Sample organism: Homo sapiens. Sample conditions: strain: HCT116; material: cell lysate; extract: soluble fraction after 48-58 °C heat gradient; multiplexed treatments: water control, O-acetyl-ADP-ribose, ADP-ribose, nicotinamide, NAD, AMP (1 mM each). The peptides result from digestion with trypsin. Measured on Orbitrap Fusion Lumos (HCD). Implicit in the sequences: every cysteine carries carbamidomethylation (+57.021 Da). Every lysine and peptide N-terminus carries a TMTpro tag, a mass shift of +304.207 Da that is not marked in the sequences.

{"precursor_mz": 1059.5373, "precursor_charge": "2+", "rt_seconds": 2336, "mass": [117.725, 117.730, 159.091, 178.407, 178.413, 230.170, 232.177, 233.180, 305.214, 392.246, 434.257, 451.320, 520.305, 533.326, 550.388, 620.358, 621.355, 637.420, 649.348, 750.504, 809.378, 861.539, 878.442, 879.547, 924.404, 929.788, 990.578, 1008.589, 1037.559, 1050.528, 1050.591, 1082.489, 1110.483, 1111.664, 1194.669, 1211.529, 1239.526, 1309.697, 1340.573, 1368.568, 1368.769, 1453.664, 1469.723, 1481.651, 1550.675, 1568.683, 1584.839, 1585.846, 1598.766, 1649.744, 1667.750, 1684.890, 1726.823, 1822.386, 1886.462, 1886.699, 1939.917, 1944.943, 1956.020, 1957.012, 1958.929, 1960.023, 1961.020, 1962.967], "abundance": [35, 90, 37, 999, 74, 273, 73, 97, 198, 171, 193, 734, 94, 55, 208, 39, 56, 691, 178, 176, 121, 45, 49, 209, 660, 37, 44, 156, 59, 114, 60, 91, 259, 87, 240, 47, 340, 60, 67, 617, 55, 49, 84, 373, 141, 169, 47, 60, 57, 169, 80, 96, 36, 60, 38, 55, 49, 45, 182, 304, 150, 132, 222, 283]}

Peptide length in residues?
12 residues long.

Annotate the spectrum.
159.091 is imm W; 305.214 is tag ion; 392.246 is b1; 451.320 is y1; 520.305 is b2; 550.388 is y2; 621.355 is a3; 637.420 is y3; 649.348 is b3; 750.504 is y4; 809.378 is b4; 861.539 is y5-H2O; 879.547 is y5; 924.404 is b5; 990.578 is y6-H2O; 1008.589 is y6; 1050.528 is parent-H2O^2; 1082.489 is a6; 1110.483 is b6; 1194.669 is y7; 1211.529 is a7; 1239.526 is b7; 1309.697 is y8; 1340.573 is a8; 1368.568 is b8; 1453.664 is a9; 1469.723 is y9; 1481.651 is b9; 1550.675 is b10-H2O; 1568.683 is b10; 1598.766 is y10; 1649.744 is b11-H2O; 1667.750 is b11; 1726.823 is y11

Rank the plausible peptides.
1. SQECDWEEISVK	99%

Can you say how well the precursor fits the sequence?
+0.2 ppm, based on a calculated m/z of 1059.5371.

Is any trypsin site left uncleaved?
Zero.

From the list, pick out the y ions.
y1, y2, y3, y4, y5, y6, y7, y8, y9, y10 and y11.